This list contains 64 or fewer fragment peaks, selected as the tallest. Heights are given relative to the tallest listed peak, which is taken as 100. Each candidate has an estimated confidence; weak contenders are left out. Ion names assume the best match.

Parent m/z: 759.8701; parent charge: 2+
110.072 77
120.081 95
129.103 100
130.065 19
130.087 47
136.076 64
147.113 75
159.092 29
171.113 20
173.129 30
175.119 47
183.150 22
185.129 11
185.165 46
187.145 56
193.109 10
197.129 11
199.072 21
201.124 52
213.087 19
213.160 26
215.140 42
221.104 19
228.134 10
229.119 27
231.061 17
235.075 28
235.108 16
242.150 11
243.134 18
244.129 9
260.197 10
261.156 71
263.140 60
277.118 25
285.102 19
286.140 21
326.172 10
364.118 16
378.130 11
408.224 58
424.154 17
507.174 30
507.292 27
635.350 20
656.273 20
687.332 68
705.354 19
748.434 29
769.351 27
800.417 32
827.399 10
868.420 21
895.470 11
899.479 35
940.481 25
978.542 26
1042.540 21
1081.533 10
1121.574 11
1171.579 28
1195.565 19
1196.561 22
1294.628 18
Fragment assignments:
147.11: y1
261.16: y2
408.22: y3
507.29: y4
635.35: y5
748.43: y6
895.47: y7
1042.54: y8
1171.58: y9
201.12: b2
129.10: y1-H2O
130.09: y1-NH3
244.13: y2-NH3
978.54: y8-CH4SO
173.13: a2
364.12: int SM(+15.99)E
424.15: int M(+15.99)EF
120.08: immonium F
Likeliest peptide: ISM(+15.99)EFM(+15.99)LQVFNK
Chance of being right: 99%
Calculated monoisotopic mass: 1517.7258 Da
Precursor error: -0.1 ppm
Explained intensity: 38%
Bond coverage: 10 of 11
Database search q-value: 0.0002
Precursor neutral mass: 1517.726 Da
Order not shown by the fragments: I1-S2

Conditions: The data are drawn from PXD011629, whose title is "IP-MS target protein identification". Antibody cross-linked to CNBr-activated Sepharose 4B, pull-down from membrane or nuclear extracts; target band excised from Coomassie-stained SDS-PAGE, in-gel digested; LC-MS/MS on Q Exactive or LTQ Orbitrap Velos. Recorded for this sample: material: SDS-PAGE gel band of immunoprecipitate; treatment: immunoprecipitation with monoclonal antibody; extract: antibody pull-down, in-gel digest. Proteins were proteolysed with trypsin. Fragmentation by HCD.